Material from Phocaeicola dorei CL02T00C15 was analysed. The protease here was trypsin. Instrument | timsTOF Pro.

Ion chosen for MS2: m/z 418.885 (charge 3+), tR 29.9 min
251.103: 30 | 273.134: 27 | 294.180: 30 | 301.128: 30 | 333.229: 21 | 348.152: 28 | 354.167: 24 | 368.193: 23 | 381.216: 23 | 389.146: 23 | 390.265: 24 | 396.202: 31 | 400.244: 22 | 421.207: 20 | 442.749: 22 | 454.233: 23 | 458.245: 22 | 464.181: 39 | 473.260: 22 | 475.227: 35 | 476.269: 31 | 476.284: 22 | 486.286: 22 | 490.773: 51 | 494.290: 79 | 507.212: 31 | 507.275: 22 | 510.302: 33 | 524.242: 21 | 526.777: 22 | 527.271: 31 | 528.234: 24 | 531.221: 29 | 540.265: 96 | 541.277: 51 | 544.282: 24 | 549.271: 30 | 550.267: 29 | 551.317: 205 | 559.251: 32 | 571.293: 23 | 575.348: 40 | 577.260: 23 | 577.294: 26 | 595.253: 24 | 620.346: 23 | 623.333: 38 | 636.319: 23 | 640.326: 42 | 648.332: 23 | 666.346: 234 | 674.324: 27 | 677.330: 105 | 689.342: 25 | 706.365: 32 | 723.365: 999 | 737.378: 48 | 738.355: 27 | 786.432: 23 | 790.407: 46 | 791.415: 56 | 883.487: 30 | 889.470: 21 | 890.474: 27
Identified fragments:
540.265	y4
677.330	y5 +H
790.407	y6 +L
889.470	y7 +V
526.777	y8++ +Y
577.294	y9++ +T
348.152	b3-H2O
Ranked matches:
* TTYVLHYTEK: good, 90%
Formula: C58H87N13O18; Theoretical neutral mass: 1253.6292 Da; Bonds covered: 6 of 9; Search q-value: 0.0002; Precursor neutral mass: 1253.633 Da